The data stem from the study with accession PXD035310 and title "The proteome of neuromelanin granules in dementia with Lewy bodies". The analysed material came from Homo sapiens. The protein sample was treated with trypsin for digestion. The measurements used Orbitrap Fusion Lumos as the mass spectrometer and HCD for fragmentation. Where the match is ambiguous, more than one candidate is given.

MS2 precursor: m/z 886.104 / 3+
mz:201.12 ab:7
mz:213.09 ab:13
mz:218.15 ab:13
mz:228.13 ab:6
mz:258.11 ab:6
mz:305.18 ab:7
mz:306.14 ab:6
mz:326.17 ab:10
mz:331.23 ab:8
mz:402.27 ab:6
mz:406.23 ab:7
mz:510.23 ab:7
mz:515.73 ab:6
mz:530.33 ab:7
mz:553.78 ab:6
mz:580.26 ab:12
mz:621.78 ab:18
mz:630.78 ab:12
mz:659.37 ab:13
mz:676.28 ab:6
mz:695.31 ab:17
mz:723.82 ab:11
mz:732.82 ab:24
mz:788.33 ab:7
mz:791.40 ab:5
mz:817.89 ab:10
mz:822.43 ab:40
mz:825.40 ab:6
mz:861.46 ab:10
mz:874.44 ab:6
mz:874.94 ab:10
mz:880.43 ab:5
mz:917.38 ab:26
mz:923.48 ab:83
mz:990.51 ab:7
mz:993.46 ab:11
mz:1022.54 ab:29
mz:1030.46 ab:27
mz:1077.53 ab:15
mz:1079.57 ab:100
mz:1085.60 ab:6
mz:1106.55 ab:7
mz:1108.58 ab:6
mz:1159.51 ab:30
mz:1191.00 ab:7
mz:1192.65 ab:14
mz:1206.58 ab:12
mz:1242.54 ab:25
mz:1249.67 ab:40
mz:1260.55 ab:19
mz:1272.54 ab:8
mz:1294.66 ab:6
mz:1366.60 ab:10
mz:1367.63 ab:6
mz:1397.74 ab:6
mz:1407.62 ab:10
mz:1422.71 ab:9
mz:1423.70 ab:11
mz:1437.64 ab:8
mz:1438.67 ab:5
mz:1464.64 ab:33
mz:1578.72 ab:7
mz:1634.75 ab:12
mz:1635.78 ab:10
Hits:
1. K[Carbamidomethyl]TEEAGDEIETFGLGVTYEQALAK [0.15]
2. [Carbamidomethyl]-KTEEAGDEIETFGLGVTYEQALAK [0.10]
3. KTEEAGD[Carbamidomethyl]EIETFGLGVTYEQALAK [0.10]
4. KTEE[Carbamidomethyl]AGDEIETFGLGVTYEQALAK [0.10]
The site of the modification is ambiguous.
Neutral mass: 2655.290 Da
Fragment assignments (top candidate): {"y2": 218.15, "y3": 331.23, "y4": 402.27, "y5": 530.33, "y6": 659.37, "y7": 822.43, "y8": 923.48, "y9": 1022.54, "y10": 1079.57, "y11": 1192.65, "y12": 1249.67, "b7": 788.33, "b8": 917.38, "b9": 1030.46, "b9^2": 515.73, "b10": 1159.51, "b10^2": 580.26, "b11": 1260.55, "b11^2": 630.78, "b12": 1407.62, "b13": 1464.64, "b13^2": 732.82, "b15": 1634.75, "y2-17": 201.12, "y16-18^2": 861.46, "b11-18": 1242.54, "b11-18^2": 621.78, "b12-18^2": 695.31, "b13-18^2": 723.82, "parent-17^3": 880.43, "int GLG": 228.13, "int EQ": 258.11, "int TFG": 306.14}